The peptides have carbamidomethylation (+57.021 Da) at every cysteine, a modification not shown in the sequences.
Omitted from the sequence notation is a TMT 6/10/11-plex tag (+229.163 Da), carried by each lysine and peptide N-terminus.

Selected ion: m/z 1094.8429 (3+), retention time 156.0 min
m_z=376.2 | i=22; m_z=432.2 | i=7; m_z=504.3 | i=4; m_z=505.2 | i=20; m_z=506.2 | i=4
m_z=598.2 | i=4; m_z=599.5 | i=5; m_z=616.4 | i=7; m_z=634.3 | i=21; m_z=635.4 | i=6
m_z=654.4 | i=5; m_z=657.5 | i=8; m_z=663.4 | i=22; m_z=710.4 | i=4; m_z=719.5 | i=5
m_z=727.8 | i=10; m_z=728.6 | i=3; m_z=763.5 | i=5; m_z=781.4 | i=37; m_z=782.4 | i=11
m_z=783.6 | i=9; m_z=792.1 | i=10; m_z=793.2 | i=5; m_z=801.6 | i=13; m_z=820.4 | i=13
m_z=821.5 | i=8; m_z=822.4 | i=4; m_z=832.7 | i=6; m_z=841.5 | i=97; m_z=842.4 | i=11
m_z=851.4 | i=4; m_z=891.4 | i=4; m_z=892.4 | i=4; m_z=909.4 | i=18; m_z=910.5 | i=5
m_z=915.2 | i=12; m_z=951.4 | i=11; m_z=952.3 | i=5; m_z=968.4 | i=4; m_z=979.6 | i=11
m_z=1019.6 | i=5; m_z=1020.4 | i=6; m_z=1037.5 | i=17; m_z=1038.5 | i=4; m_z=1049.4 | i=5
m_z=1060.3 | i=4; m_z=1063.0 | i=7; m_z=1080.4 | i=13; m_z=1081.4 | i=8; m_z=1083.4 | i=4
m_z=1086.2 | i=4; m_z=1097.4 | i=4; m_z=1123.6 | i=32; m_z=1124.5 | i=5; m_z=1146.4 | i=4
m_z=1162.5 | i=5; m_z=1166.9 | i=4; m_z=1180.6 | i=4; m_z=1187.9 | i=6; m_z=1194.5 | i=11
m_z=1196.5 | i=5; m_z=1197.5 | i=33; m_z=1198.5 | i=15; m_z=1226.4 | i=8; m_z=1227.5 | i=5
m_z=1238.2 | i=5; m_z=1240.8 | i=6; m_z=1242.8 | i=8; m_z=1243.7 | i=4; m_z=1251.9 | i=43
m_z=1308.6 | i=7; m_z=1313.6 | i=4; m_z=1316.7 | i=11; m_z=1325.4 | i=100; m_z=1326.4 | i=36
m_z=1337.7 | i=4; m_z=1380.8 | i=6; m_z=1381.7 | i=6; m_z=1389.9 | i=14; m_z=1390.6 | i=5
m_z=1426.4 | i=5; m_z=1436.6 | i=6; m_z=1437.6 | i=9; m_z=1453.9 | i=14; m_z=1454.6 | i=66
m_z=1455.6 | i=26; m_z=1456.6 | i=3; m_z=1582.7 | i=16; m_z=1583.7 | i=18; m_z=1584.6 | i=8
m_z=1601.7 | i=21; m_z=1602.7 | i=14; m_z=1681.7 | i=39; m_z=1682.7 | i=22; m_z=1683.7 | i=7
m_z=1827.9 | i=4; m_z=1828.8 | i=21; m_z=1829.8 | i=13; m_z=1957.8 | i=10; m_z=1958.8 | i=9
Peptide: TTPQYMENMEQVFEQCQQFEEK, 0.99
Chemical formula: C136[13C]8H218N32[15N]2O47S3
Error: -0.5 ppm
Intensity explained: 65%
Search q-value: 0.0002
Source protein: Protein kinase C and casein kinase substrate in neurons protein 1 (PACSIN1, Q9BY11)
Residues: 219-240
Taxon: Homo sapiens
Residues whose order the peaks leave open: T1-T2, P3-Q4, M9-Q11, F13-Q15
Fragment assignments: y1 376.2 | b2 432.2 | y2 505.2 | y2 13C 506.2 | y3-H2O 616.4 | y3 634.3 | y3 13C 635.4 | y8^2+ or b9^2+ 663.4 | y9^2+ or b10^2+ 727.8 | y4 781.4 | y4 13C 782.4 | b11^2+ 792.1 | y10^2+ 801.6 | b5 820.4 | b5 13C 821.5 | b12^2+ 841.5 | y5-H2O 891.4 | y5 909.4 | y5 13C 910.5 | y12^2+ or b13^2+ 915.2 | b6 951.4 | b6 13C 952.3 | y13^2+ or b14^2+ 979.6 | y6-H2O 1019.6 | y6-NH3 1020.4 | y6 1037.5 | y6 13C 1038.5 | b7 1080.4 | b7 13C 1081.4 | b16^2+ 1123.6 | y7-NH3 1180.6 | b8 1194.5 | y7 1197.5 | y7 13C 1198.5 | b18^2+ 1251.9 | y18^2+ 1313.6 | b20^2+ 1389.9 | b10-NH3 or y9-NH3 1437.6 | b21^2+ 1453.9 | y9 or b10 1454.6 | b11 1582.7 | y10-H2O 1583.7 | y10 1601.7 | y10 13C 1602.7 | b12 1681.7 | b12 13C 1682.7 | y12 or b13 1828.8 | y13 or b14 1957.8

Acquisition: Material from Homo sapiens was analysed. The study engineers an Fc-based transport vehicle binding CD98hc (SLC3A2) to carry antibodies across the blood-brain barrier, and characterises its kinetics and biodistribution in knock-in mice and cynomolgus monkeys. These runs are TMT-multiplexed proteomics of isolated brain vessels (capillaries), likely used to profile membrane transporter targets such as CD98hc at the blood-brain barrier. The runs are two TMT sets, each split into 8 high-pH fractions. Protease used: trypsin. The instrument in this experiment was Orbitrap Fusion; ions were fragmented by CID. Fragment tolerance: 0.5 m/z.